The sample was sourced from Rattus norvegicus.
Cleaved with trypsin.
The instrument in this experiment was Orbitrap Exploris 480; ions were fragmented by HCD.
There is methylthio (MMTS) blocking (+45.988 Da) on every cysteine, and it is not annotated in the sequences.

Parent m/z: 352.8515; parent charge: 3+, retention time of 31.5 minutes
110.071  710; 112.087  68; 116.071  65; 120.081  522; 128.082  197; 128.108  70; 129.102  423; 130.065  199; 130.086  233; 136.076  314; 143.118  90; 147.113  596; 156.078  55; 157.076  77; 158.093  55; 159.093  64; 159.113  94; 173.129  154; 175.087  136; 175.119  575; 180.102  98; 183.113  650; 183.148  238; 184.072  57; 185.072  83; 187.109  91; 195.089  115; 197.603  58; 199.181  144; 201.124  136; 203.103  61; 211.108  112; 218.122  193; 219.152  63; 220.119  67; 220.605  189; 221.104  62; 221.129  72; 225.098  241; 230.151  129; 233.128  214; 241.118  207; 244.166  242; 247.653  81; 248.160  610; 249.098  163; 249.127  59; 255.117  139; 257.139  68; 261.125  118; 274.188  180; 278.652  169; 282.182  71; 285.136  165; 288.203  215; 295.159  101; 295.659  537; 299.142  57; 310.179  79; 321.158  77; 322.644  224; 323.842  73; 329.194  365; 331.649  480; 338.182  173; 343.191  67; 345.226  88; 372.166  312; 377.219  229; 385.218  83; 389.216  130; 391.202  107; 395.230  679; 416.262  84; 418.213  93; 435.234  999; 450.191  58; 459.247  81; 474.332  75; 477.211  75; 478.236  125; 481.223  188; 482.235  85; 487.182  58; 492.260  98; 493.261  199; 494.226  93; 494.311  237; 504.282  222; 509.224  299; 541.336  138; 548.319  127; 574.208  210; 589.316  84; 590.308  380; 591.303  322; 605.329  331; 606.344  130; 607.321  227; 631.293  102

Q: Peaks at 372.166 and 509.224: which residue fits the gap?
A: Here the gap is 137.058, a match for histidine (H) with its residue mass of 137.059.

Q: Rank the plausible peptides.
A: SHFHLPYR - 99%

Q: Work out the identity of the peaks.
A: [(435.234, "y3"), (110.071, "imm(H)"), (175.119, "y1"), (120.081, "imm(F)"), (136.076, "imm(Y)"), (372.166, "b3"), (509.224, "b4"), (225.098, "b2"), (218.122, "y3++"), (338.182, "y2"), (255.117, "b4++"), (548.319, "y4"), (321.158, "y2-NH3"), (323.842, "y7+++"), (112.087, "imm(R-NH3)"), (343.191, "y5++"), (158.093, "y1-NH3")]